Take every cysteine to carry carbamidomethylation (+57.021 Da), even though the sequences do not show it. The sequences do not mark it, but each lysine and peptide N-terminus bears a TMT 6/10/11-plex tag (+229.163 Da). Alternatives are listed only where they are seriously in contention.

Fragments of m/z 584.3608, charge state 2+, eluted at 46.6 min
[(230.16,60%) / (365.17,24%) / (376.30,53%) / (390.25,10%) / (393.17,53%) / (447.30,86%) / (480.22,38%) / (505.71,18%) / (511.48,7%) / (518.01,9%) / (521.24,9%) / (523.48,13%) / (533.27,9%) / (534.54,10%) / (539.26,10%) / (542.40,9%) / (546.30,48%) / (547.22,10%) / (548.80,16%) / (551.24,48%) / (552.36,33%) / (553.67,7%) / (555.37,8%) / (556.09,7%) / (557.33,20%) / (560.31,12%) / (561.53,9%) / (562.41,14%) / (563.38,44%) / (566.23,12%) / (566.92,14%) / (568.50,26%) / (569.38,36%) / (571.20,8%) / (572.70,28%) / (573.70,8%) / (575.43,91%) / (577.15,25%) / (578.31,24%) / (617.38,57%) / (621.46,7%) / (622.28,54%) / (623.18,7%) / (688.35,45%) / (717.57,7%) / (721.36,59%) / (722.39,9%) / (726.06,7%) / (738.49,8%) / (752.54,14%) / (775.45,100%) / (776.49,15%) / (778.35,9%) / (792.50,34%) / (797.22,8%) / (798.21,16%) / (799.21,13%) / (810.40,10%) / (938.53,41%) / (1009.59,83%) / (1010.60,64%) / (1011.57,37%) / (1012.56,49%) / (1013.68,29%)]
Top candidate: YSAAVAK
Posterior probability: 0.99
Other possibilities: none close
Modified residues: only the fixed ones
Elemental formula: C48[13C]8H92N10[15N]2O14
Precursor error: +0.5 ppm
Bond coverage: 6 of 6
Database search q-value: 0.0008
From protein: Inter-alpha-trypsin inhibitor heavy chain H4 (ITIH4, Q14624)
Position in protein: 105-111
Organism: Homo sapiens
Observed mass: 1166.707 Da
Annotation: a1 (365.17); y1 (376.30); b1 (393.17); y2 (447.30); b2 (480.22); b3-H2O (533.27); y3 (546.30); y3 isotope (547.22); b3 (551.24); prec-H2O^2 (575.43); y4 (617.38); b4 (622.28); b4 isotope (623.18); y5 (688.35); b5 (721.36); b5 isotope (722.39); y6 (775.45); y6 isotope (776.49); b6 (792.50)

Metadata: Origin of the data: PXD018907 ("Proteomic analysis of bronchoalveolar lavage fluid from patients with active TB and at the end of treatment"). The sample was sourced from Homo sapiens. The sample: material: bronchoalveolar lavage fluid supernatant; mixed groups: active TB pretreatment and end of treatment in one TMT set; extract: albumin and IgG depleted, C18 StageTip fractionated peptides; fraction: fraction 6. Enzymatic digestion was performed using trypsin. Setup: Orbitrap Fusion Lumos, CID. The fragment scans are low resolution (about ±0.5 m/z).